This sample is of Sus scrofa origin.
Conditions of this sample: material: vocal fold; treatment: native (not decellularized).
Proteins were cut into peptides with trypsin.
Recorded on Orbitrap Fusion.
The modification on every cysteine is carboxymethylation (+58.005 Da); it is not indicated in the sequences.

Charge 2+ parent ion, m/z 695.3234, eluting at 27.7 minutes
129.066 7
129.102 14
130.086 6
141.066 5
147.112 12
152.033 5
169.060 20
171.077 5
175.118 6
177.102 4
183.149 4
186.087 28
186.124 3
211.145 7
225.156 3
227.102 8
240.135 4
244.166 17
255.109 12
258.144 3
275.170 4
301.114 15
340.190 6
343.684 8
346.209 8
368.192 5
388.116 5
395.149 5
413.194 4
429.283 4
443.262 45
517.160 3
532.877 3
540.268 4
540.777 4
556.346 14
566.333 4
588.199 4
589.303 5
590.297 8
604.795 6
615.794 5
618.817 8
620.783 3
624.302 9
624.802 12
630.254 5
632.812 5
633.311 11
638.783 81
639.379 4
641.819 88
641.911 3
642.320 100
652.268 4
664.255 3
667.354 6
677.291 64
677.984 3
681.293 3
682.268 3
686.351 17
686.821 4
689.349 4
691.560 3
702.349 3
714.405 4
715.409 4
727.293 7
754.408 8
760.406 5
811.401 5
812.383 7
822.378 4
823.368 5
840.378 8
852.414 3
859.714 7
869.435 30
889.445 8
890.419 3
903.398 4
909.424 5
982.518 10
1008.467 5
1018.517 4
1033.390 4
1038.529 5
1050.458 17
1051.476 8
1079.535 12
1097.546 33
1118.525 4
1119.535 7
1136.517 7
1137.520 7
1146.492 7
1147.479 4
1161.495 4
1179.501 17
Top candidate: LPECEAVCGKPK
How sure: 99%
Modifications: only the fixed ones
Calculated mass: 1388.6316 Da
Precursor error: +0.5 ppm
Neutral mass: 1388.632 Da
Order not fixed by the main ion series: A6-V7, G9-K10
Interpreted peaks:
mz,ion
129.102,y1-H2O
130.086,y1-NH3
147.112,y1
183.149,a2
211.145,b2
244.166,y2
340.190,b3
388.116,internal-PEC
429.283,y4
517.160,internal-PECE
588.199,internal-PECEA
590.297,y5
630.254,b5
638.783,y11(2+)
686.821,precursor-NH3(2+)
760.406,y7
889.445,y8
1050.458,y9
1146.492,b10
1161.495,y10-H2O
1179.501,y10